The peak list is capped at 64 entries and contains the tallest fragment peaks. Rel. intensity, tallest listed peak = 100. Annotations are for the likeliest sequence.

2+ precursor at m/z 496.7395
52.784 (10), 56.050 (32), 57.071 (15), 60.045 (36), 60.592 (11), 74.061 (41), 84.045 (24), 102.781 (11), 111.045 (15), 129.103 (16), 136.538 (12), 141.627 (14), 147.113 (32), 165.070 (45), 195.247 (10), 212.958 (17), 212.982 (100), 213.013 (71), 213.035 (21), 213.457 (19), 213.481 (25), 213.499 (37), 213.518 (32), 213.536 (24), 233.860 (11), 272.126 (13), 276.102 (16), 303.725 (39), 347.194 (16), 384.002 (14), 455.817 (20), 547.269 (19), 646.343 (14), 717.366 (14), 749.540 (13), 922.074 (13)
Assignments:
- y1 +K, 147.11
- y3 +AE, 347.19
- y5 +AE, 547.27
- y6 +V, 646.34
- b2 +M[+15.9949]Q, 276.10
- y1-H2O, 129.10
- imm E-H2O, 84.05
Possible peptides:
1. M[+15.9949]QAVAEAEK, high
Modified residues: oxidation on M1 | Calculated mass: 991.4644 Da | Bond coverage: 5 of 8 | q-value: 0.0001 | Protein match: Pyruvate kinase (FTRO_0020520, A0A3F3GXP2) | Position in protein: 47-55 | Taxon: Fructobacillus tropaeoli | Residues the ladder does not order: M1-Q2, A5-E6, A7-E8

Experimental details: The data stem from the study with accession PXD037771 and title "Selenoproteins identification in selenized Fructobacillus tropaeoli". Sample organism: Fructobacillus tropaeoli. Recorded for this sample: strain: CRL 2034; material: cell-free extract; medium: MRSf; time: 24 h growth; extract: size-exclusion chromatography selenium peak fraction, trypsin digest. Digest: trypsin. Instrument used: Q Exactive HF. Fragmentation used: HCD.